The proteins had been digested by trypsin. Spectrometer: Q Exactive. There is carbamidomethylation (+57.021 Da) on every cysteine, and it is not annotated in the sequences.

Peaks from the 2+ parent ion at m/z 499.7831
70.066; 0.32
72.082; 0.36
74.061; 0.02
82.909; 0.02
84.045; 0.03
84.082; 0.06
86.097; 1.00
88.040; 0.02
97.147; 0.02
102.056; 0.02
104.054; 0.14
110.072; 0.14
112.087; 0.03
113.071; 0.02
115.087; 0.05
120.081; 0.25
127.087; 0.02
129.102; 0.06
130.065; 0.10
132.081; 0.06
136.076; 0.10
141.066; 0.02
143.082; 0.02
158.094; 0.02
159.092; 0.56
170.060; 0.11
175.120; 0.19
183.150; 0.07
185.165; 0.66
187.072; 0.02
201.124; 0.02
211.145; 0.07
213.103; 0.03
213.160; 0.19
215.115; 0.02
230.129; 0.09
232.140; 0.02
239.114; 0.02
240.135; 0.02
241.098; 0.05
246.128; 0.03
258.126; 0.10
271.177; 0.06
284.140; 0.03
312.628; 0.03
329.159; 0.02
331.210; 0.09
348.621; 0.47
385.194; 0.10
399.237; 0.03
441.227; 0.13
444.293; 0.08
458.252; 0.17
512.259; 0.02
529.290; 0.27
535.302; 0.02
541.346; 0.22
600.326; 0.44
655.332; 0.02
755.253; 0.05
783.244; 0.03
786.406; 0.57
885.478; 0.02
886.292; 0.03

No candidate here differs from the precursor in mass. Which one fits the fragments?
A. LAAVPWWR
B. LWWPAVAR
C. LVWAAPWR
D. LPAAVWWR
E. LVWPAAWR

Answer: C
b and y ions matched in the spectrum: 2 for A, 2 for B, 8 for C, 3 for D and 6 for E.

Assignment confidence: very strong, 99%
Explained peaks:
- imm P, 70.066
- imm V, 72.082
- imm L/I, 86.097
- imm R-NH3, 112.087
- internal AA-CO, 115.087
- internal AA, 143.082
- y1-NH3, 158.094
- imm W, 159.092
- y1, 175.120
- a2, 185.165
- b2, 213.160
- internal WA-CO, 230.129
- internal AAP, 240.135
- internal WA, 258.126
- internal PW, 284.140
- internal WAA, 329.159
- y6-NH3++, 385.194
- b3, 399.237
- y3-NH3, 441.227
- y3, 458.252
- y4-NH3, 512.259
- y4, 529.290
- y5, 600.326
- y6, 786.406
- y7, 885.478